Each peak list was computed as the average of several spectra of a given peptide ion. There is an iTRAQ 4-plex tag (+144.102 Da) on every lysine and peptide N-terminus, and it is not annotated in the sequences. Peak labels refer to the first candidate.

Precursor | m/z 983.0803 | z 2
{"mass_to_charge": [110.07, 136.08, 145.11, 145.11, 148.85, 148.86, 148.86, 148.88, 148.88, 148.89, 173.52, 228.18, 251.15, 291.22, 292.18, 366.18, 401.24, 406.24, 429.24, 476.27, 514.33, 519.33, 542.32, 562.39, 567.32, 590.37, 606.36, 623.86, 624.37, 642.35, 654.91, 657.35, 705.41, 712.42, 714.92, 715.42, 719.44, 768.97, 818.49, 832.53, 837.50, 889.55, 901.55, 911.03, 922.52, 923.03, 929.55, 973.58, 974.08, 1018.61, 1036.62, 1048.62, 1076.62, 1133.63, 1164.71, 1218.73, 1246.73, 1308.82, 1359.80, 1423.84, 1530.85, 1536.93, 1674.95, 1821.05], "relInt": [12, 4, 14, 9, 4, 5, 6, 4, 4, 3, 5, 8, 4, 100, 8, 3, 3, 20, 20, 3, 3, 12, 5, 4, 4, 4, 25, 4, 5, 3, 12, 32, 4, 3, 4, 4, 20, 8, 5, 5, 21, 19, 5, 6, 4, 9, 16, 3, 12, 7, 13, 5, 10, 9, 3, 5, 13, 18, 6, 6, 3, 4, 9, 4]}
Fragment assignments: [(291.22, "y1"), (657.35, "b4"), (606.36, "y4"), (837.50, "y12 2+"), (406.24, "y2"), (719.44, "y5"), (429.24, "b2"), (889.55, "y7"), (1308.82, "y9"), (929.55, "b5"), (145.11, "tag ion"), (1246.73, "b8"), (1036.62, "y8"), (974.08, "p-H2O 2+"), (110.07, "immonium H"), (519.33, "y3"), (654.91, "y9 2+"), (1076.62, "b6"), (1674.95, "b12"), (1133.63, "b7"), (292.18, "b1"), (768.97, "y11 2+"), (1018.61, "y8-H2O"), (1423.84, "y10"), (1359.80, "b9"), (1218.73, "a8"), (542.32, "b3"), (1048.62, "a6"), (624.37, "b8 2+ iso1"), (832.53, "y6"), (901.55, "a5"), (715.42, "b10-NH3 2+"), (567.32, "b7 2+"), (590.37, "int. KFGI"), (623.86, "b8 2+"), (1536.93, "y11"), (714.92, "b10-H2O 2+"), (251.15, "int. HL"), (514.33, "a3"), (401.24, "a2"), (712.42, "y10 2+"), (366.18, "int. HLD")]
Likeliest peptide: FHLDKFGILSLDK
Chance of being right: 99%
Other contenders: none found
Calculated mass: 1964.1461 Da | Cleavages seen: 12 of 12

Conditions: Sample from Plasmodium falciparum. Fragmentation was carried out by HCD.